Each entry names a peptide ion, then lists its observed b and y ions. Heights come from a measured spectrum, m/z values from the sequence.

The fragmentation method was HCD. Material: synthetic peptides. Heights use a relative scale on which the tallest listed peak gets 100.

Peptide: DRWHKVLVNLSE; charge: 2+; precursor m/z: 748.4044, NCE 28
148.060,"8" y1
235.092,"20" y2
272.135,"6" b2
348.177,"7" y3
411.722,"9" b6++
458.215,"6" b3
462.219,"12" y4
468.264,"14" b7++
517.798,"24" b8++
561.288,"7" y5
574.820,"52" b9++
595.274,"29" b4
631.362,"100" b10++
674.372,"8" y6
674.878,"53" b11++
690.891,"16" y11++
723.369,"22" b5
773.440,"3" y7
822.437,"27" b6
901.535,"6" y8
935.521,"23" b7
1034.589,"30" b8
1038.594,"2" y9
1148.632,"7" b9
1224.674,"1" y10
1261.716,"2" b10

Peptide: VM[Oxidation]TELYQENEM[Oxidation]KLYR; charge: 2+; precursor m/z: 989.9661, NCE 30
175.119,"50" y1
247.111,"88" b2
338.182,"47" y2
348.159,"41" b3
451.266,"43" y3
477.201,"76" b4
579.361,"12" y4
590.285,"40" b5
726.397,"32" y5
751.869,"33" y11++
816.390,"12" y12++
866.914,"60" y13++
940.432,"15" y14++
969.482,"48" y7
1098.525,"63" y8
1226.583,"100" y9
1389.647,"93" y10
1502.731,"36" y11

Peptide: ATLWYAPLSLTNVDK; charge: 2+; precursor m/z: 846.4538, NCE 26
147.113,"1" y1
173.092,"3" b2
262.140,"3" y2
286.176,"8" b3
472.255,"14" b4
475.251,"4" y4
493.779,"3" y9++
529.298,"2" y10++
576.299,"5" y5
635.319,"9" b5
689.383,"3" y6
703.869,"5" y12++
706.356,"8" b6
776.415,"7" y7
889.499,"2" y8
986.552,"100" y9
1057.589,"66" y10
1220.652,"60" y11
1406.731,"18" y12
1519.816,"2" y13

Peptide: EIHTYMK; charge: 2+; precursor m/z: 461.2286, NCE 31
147.113,"100" y1
243.134,"11" b2
278.153,"30" y2
340.165,"67" y5++
380.193,"19" b3
396.707,"11" y6++
441.217,"23" y3
481.241,"6" b4
542.264,"45" y4
679.323,"49" y5
775.344,"9" b6

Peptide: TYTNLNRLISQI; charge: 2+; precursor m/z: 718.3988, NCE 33
132.102,"7" y1
260.160,"12" y2
265.118,"52" b2
347.193,"20" y3
366.166,"8" b3
432.222,"10" b7++
488.764,"4" b8++
593.293,"6" b5
729.462,"10" y6
843.505,"47" y7
863.437,"31" b7
956.589,"29" y8
976.521,"46" b8
1070.632,"47" y9
1089.605,"72" b9
1171.679,"100" y10
1176.637,"27" b10
1304.696,"6" b11